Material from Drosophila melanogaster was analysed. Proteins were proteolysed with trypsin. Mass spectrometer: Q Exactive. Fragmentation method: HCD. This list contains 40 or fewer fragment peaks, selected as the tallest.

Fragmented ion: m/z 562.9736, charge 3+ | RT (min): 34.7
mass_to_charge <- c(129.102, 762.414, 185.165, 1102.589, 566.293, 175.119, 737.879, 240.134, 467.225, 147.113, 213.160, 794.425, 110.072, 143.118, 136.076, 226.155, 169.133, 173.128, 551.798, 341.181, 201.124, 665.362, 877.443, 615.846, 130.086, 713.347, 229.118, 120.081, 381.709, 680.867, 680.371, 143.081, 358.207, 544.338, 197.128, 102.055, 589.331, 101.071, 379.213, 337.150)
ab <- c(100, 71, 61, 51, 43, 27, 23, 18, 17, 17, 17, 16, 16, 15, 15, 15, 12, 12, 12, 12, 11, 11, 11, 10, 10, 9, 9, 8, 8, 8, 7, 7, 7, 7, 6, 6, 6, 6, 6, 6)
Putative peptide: VLDEKPKDPVVYER
Probability: 99%
Elemental formula: C76H123N19O24 | Calculated mass: 1685.8988 Da | Mass error: +0.1 ppm | Bond coverage: 11 of 13 | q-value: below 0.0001 | Precursor neutral mass: 1685.899 Da
Explained peaks: imm. E at 102.06 | imm. Y at 136.08 | internal-PV-CO at 169.13 | y1 at 175.12 | a2 at 185.17 | internal-PV at 197.13 | internal-LD-CO at 201.12 | b2 at 213.16 | internal-KP at 226.16 | internal-LD at 229.12 | internal-PKD at 341.18 | y6(2+) at 381.71 | y3 at 467.23 | y9(2+) at 551.80 | y4 at 566.29 | y10(2+) at 615.85 | y5 at 665.36 | y11(2+) at 680.37 | y11(2+)+i at 680.87 | y12(2+) at 737.88 | y6 at 762.41 | y13(2+) at 794.43 | y7 at 877.44 | y9 at 1102.59